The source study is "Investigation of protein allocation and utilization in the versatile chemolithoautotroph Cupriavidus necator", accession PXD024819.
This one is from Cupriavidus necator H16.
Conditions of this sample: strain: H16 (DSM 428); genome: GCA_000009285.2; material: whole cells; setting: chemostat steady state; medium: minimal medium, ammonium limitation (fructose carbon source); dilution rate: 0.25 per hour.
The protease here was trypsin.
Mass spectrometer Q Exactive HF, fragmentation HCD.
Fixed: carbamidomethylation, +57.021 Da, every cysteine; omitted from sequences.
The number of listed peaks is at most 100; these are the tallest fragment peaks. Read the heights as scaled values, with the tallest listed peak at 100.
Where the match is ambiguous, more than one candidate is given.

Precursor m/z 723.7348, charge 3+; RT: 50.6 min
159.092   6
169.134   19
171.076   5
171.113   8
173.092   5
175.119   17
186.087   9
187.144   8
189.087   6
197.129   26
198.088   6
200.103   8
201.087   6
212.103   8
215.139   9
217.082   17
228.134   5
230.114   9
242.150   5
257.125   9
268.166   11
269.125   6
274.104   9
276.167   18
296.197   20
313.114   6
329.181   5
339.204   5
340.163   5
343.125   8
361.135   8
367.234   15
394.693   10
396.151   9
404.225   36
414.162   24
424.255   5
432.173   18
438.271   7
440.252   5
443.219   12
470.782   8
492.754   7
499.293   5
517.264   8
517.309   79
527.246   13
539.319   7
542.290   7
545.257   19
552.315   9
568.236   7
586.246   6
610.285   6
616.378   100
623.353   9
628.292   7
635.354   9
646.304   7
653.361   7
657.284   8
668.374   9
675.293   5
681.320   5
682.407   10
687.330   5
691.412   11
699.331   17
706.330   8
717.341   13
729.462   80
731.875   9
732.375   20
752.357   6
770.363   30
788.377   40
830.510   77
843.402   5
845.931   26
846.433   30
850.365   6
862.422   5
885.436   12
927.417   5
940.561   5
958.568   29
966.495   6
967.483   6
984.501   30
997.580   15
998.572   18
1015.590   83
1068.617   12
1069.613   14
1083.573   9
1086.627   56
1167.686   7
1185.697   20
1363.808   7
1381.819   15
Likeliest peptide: TDGSAITAAPVVAGQTLVIQTR
Reliability: 0.99
Other contenders: none found
Formula: C93H161N27O32; Calculated monoisotopic mass: 2168.1801 Da; Mass error: +1.1 ppm; Share of listed intensity explained: 79%; Backbone bonds with an ion: 20 of 21; Protein: Outer membrane protein assembly factor BamB (bamB, Q0K965); Location: 360-381; Neutral mass: 2168.183 Da
Labelled peaks: [(175.119, "y(1)"), (276.167, "y(2)"), (404.225, "y(3)"), (517.309, "y(4)"), (616.378, "y(5)"), (729.462, "y(6)"), (830.510, "y(7)"), (958.568, "y(8)"), (1015.590, "y(9)"), (1086.627, "y(10)"), (1185.697, "y(11)"), (1381.819, "y(13)"), (691.412, "y(13)²⁺"), (217.082, "b(2)"), (274.104, "b(3)"), (361.135, "b(4)"), (432.173, "b(5)"), (545.257, "b(6)"), (646.304, "b(7)"), (717.341, "b(8)"), (788.377, "b(9)"), (885.436, "b(10)"), (984.501, "b(11)"), (1083.573, "b(12)"), (940.561, "y(8)-H2O"), (470.782, "y(8)-H2O²⁺"), (997.580, "y(9)-H2O"), (998.572, "y(9)-NH3"), (1068.617, "y(10)-H2O"), (1167.686, "y(11)-H2O"), (1363.808, "y(13)-H2O"), (682.407, "y(13)-H2O²⁺"), (343.125, "b(4)-H2O"), (414.162, "b(5)-H2O"), (527.246, "b(6)-H2O"), (628.292, "b(7)-H2O"), (699.331, "b(8)-H2O"), (770.363, "b(9)-H2O"), (966.495, "b(11)-H2O"), (189.087, "a(2)"), (517.264, "a(6)"), (169.134, "int PV-CO"), (171.113, "int VA"), (173.092, "int TA"), (186.087, "int GQ"), (187.144, "int IT-CO"), (197.129, "int PV"), (212.103, "int QT-H2O"), (215.139, "int IT"), (228.134, "int VAG"), (230.114, "int QT"), (242.150, "int IQ"), (257.125, "int AGQ"), (268.166, "int APV"), (296.197, "int PVV"), (329.181, "int GSAI"), (339.204, "int AAPV"), (367.234, "int APVV"), (424.255, "int PVVAG"), (552.315, "int PVVAGQ"), (1069.613, "y(10)-H2O+i")]